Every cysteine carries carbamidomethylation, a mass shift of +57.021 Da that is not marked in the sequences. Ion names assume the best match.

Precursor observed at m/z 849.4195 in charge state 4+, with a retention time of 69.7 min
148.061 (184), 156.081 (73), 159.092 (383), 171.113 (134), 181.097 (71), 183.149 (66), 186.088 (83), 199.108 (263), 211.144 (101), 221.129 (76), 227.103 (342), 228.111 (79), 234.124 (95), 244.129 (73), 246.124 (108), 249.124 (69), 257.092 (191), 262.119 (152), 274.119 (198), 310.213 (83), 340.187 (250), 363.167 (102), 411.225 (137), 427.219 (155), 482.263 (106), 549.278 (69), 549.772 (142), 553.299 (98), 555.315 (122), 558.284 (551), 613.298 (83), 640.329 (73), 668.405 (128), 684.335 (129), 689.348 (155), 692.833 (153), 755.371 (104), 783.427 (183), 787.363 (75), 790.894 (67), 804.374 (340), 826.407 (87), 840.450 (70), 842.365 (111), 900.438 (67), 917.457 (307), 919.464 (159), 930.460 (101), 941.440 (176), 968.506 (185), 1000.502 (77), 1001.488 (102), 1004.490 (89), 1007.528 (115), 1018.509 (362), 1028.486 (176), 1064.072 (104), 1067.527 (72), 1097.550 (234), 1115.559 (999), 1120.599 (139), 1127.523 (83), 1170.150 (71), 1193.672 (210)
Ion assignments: 1115.559 [y10]; 558.284 [y10²⁺]; 159.092 [W immonium]; 1018.509 [y9]; 227.103 [internal PE]; 804.374 [y7]; 917.457 [y8]; 199.108 [internal PT]; 340.187 [internal PEL]; 1097.550 [y10-H2O]; 274.119 [b2]; 148.061 [y1]; 689.348 [y6]; 427.219 [internal SPEL]; 262.119 [internal FN]; 549.772 [y10-NH3²⁺]; 411.225 [internal PELA]; 171.113 [internal PT-CO]; 684.335 [b6]; 555.315 [internal PTIDK]; 246.124 [a2]; 482.263 [internal PELAA]; 755.371 [b7]; 363.167 [internal TFN]; 1001.488 [y9-NH3]; 553.299 [internal PELAAA]; 234.124 [internal FN-CO]; 826.407 [b8]; 613.298 [b5]; 186.088 [internal GQ]; 1000.502 [y9-H2O]; 221.129 [internal TF-CO]; 244.129 [internal DK]; 181.097 [internal PT-H2O]; 249.124 [internal TF]; 549.278 [y10-H2O²⁺]; 900.438 [y8-NH3]
Ranked matches:
1. WSPELAAACEVWKEITFNFPTIDKLDGQE (probable, 90%)
Mods: only the fixed ones
Precursor error: +7.7 ppm
Cleavages seen: 11 of 28
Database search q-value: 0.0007
Protein match: Ribulose bisphosphate carboxylase large chain (rbcL, O03042)
Protein's organism: Arabidopsis thaliana
Measured neutral mass: 3393.649 Da

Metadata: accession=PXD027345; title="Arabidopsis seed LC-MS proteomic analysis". organism=Arabidopsis thaliana. The study follows total protein levels in Arabidopsis seeds at five physiological stages of germination: dry seed and 6, 26, 48 and 72 hours after imbibition, each in three biological replicates. The proteome was compared with total and polysome-associated mRNA from the same extracts to test whether changes in polysome association precede changes in protein abundance. Conditions of this sample: strain: Columbia-0; material: germinating seeds; genotype: wild type; extract: total protein, chloroform/methanol precipitation, tryptic digest. Digestion enzyme: trypsin. The mass spectrometer used was Q Exactive HF, with HCD as the fragmentation method.